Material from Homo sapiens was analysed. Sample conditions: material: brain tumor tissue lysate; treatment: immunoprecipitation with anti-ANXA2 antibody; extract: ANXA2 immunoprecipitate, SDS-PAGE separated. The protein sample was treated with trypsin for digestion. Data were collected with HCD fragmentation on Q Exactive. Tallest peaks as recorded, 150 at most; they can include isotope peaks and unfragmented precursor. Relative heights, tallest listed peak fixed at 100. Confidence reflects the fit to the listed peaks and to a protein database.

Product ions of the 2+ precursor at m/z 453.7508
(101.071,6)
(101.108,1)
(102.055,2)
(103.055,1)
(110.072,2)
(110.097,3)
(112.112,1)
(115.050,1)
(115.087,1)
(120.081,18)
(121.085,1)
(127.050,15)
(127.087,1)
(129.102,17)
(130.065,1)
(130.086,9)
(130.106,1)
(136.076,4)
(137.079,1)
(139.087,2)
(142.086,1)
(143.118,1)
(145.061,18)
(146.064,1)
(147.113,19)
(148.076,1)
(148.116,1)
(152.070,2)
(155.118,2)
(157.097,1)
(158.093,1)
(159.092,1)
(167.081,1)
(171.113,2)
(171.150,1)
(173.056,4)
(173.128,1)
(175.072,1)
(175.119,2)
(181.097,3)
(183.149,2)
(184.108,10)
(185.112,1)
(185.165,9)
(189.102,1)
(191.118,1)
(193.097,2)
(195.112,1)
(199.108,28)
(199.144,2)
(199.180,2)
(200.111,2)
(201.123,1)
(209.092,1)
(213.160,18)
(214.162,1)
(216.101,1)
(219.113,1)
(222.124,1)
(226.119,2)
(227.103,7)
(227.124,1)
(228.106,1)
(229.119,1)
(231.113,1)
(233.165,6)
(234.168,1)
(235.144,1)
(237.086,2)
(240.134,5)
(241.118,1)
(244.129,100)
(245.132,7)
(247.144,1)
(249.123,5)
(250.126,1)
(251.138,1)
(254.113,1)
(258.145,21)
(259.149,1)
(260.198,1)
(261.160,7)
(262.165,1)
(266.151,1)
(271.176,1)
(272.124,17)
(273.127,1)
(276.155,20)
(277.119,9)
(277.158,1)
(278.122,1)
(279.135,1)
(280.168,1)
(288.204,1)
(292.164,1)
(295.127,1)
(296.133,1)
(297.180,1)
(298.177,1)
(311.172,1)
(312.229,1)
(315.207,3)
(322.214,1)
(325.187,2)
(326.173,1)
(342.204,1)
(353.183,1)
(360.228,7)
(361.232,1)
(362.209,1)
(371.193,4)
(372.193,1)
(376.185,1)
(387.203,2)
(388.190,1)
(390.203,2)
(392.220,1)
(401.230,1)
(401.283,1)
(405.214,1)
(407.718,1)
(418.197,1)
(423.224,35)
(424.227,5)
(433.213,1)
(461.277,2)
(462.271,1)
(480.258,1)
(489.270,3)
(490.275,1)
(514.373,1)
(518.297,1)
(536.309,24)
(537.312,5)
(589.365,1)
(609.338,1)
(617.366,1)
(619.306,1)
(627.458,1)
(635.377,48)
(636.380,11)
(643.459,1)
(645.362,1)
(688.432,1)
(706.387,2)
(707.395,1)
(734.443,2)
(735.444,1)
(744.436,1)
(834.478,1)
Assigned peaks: y1 = 147.113, y2 = 276.155, y3 = 423.224, y4 = 536.309, y5 = 635.377, y6 = 734.443, b1 = 173.056, b2 = 272.124, b3 = 371.193, y1-18 = 129.102, y1-17 = 130.086, y2-18 = 258.145, y3-18 = 405.214, y4-18 = 518.297, y5-18 = 617.366, b2-18 = 254.113, b3-18 = 353.183, a1 = 145.061, a2 = 244.129, int. VV-28 = 171.150, int. VL-28 = 185.165, int. VV = 199.144, int. VL = 213.160, int. LF-28 = 233.165, int. FE-28 = 249.123, int. LF = 261.160, int. FE = 277.119, int. VVL = 312.229, int. VLF = 360.228, int. LFE-18 = 372.193, int. LFE = 390.203, int. VLFE = 489.270, imm K = 101.108, imm E = 102.055, imm F = 120.081, imm F iso1 = 121.085, y1-18 iso1 = 130.106, a1 iso1 = 146.064, y1 iso1 = 148.116, int. VL iso1 = 214.162, int. LF-28 iso1 = 234.168, a2 iso1 = 245.132, int. FE-28 iso1 = 250.126, y2-18 iso1 = 259.149, int. LF iso1 = 262.165, b2 iso1 = 273.127, y2 iso1 = 277.158, int. FE iso1 = 278.122, int. VLF iso1 = 361.232, y3 iso1 = 424.227, int. VLFE iso1 = 490.275, y4 iso1 = 537.312, y5 iso1 = 636.380, y6 iso1 = 735.444
Best match: (cam)-DVVLFEK
Reliability: likely
Other possibilities: D(cam)VVLFEK [unlikely]